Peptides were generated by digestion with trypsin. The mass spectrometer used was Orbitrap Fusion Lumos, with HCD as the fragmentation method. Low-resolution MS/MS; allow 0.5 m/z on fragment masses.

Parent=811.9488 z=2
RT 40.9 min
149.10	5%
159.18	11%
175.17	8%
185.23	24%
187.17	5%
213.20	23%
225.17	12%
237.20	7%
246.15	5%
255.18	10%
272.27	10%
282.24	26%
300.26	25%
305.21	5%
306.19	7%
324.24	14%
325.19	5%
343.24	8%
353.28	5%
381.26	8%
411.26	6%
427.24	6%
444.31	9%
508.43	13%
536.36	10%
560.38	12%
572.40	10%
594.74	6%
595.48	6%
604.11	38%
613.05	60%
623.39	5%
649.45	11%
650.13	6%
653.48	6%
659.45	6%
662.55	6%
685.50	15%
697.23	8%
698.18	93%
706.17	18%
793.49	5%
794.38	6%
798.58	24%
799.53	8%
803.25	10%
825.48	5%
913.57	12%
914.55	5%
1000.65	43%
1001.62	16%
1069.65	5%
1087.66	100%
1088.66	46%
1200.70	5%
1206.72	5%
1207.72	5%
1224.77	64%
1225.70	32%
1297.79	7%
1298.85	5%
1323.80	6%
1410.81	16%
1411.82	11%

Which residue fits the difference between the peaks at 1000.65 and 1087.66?
Between the peaks lies a gap of 87.01, matching serine (S), for which the residue mass is 87.03.

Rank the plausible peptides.
  LVSVHSSDILQTAPR, 0.99

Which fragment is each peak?
175.17 -> y1, 185.23 -> a2, 213.20 -> b2, 255.18 -> y2-NH3, 272.27 -> y2 or a3, 282.24 -> b3-H2O, 300.26 -> b3, 343.24 -> y3, 381.26 -> b4-H2O, 427.24 -> y4-NH3, 444.31 -> y4, 508.43 -> a5, 536.36 -> b5, 572.40 -> y5, 595.48 -> a6, 604.11 -> y11-H2O²⁺, 613.05 -> y11²⁺, 623.39 -> b6, 653.48 -> y12-H2O²⁺, 662.55 -> y12²⁺, 685.50 -> y6, 706.17 -> y13²⁺, 798.58 -> y7, 799.53 -> y7+i, 803.25 -> parent-H2O²⁺, 825.48 -> b8, 913.57 -> y8, 914.55 -> y8+i, 1000.65 -> y9, 1001.62 -> y9+i, 1069.65 -> y10-H2O, 1087.66 -> y10, 1088.66 -> y10+i, 1206.72 -> y11-H2O, 1207.72 -> y11-NH3, 1224.77 -> y11, 1225.70 -> y11+i, 1410.81 -> y13, 1411.82 -> y13+i

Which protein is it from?
REH2 DRSM domain-containing protein (Tb03.26J7.370, Q580M1), residues 929 to 943.

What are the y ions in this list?
y1, y3, y4, y5, y6, y7, y8, y9, y10, y11, y12 and y13.

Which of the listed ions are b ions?
b2, b3, b5, b6 and b8.